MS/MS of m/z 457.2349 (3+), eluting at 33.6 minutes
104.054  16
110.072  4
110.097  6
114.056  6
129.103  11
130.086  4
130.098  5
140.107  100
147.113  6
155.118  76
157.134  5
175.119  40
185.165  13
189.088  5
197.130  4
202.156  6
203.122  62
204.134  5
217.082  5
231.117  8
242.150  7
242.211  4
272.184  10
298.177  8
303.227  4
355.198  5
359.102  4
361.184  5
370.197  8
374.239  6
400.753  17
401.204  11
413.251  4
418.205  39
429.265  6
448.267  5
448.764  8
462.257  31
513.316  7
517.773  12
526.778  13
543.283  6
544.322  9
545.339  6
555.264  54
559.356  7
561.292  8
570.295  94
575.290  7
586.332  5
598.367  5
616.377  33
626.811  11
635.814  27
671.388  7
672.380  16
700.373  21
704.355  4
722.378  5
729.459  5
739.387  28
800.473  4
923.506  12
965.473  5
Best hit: VMSEK[Propionyl]K[Propionyl]HGADR (very likely)
PTMs: propionylation on K5 and propionylation on K6; Formula: C57H96N18O19S; Share of listed intensity explained: 50%; Cleavages seen: 9 of 10; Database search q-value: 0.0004; From protein: Protein phosphatase 1A (PPM1A, P35813); Location: 114-124; Organism: Homo sapiens; Order not fixed by the main ion series: A9-D10
Assigned peaks: 175.119 [y1], 361.184 [y3], 418.205 [y4], 555.264 [y5], 739.387 [y6], 370.197 [y6 2+], 923.506 [y7], 462.257 [y7 2+], 526.778 [y8 2+], 570.295 [y9 2+], 635.814 [y10 2+], 231.117 [b2], 517.773 [y8-H2O 2+], 561.292 [y9-H2O 2+], 626.811 [y10-H2O 2+], 203.122 [a2], 189.088 [internal SE-CO], 217.082 [internal SE], 401.204 [internal SEK[Propionyl]], 104.054 [immonium M], 110.072 [immonium H]

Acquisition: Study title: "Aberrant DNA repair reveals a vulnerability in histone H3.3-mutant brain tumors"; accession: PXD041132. Biological source: Homo sapiens. Experimental condition: strain: U2OS; material: cells (histone gel bands from total extract). Digest: trypsin. Note that the data were acquired on Q Exactive HF with HCD fragmentation.